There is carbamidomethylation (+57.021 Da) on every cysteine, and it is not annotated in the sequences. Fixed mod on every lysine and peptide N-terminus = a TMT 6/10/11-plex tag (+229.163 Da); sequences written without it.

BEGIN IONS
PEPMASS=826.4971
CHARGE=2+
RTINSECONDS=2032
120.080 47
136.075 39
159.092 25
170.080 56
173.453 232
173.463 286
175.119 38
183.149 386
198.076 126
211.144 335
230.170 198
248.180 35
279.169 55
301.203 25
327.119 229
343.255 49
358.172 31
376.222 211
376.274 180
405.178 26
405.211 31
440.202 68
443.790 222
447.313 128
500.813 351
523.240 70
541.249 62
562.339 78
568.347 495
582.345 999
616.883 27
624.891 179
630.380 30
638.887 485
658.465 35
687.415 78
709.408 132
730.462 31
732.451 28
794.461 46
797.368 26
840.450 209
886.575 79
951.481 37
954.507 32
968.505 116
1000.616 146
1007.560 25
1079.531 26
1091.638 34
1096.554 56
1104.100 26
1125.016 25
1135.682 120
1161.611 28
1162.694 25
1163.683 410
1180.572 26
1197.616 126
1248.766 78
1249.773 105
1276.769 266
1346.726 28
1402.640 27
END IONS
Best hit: AKIDNYIPIF
Confidence: high
Alternatives: -
Modified residues: only the fixed ones; Formula: C74[13C]8H128N14[15N]2O19; Calculated mass: 1650.9751 Da; Mass error: +2.8 ppm; Share of listed intensity explained: 45%; Protein match: V-type proton ATPase subunit d 1 (ATP6V0D1, P61421); Organism: Homo sapiens; Order not shown by the fragments: I3-D4, I9-F10
Peak identities: 120.08: F immonium, 136.08: Y immonium, 230.17: intact tag, 279.17: y2, 301.20: b1, 376.22: y3, 500.81: b5^2+, 582.35: b6^2+, 630.38: b7-NH3^2+, 638.89: b7^2+, 658.47: b2, 687.42: b8^2+, 886.58: b4, 1000.62: b5, 1135.68: a6, 1163.68: b6, 1248.77: a7, 1249.77: a7 13C, 1276.77: b7

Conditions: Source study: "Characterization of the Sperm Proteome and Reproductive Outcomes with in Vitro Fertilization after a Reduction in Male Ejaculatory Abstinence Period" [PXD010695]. This one is from Homo sapiens. Peptides were produced with trypsin as the protease. Run on Orbitrap Fusion, fragmented with HCD.